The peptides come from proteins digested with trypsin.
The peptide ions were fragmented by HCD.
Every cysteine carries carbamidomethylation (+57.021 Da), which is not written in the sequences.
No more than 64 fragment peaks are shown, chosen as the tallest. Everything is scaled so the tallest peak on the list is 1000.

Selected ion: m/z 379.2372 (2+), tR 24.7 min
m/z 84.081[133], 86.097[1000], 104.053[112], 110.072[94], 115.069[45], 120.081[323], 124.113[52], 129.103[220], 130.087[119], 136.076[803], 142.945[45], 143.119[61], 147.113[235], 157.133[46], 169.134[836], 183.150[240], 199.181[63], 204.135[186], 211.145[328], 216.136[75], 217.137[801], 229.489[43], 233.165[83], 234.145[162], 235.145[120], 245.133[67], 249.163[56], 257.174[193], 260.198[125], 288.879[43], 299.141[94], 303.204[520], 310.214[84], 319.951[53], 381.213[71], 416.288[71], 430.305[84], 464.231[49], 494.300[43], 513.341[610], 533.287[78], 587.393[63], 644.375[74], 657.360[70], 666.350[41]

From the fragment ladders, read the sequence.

For the precursor at m/z 379.2372 in charge state 2+, the neutral mass is 756.460 Da.

y ladder, starting at 19.018 for water plus a proton, read from the C-terminus:
y1 147.113: +128.095 = K
y2 204.135: +57.022 = G
y3 303.204: +99.069 = V
y4 416.288: +113.084 = L/I
y5 513.341: +97.053 = P
y6 644.375: +131.034 = M
Mass difference, last y ion to MH+: 113.09 = L/I

Match = IMPIVGK, mass (calc.) = 756.457 Da. The ladders do not distinguish L from I.

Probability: 0.99
Fragment assignments:
imm. K-NH3 84.08
imm. L/I 86.10
imm. M 104.05
y1-H2O 129.10
y1-NH3 130.09
y1 147.11
int(PI-CO) 183.15
y2 204.14
int(PI) 211.15
a2 217.14
b2 245.13
y5^2 257.17
y3 303.20
int(PIV) 310.21
y4 416.29
y5 513.34
y6 644.38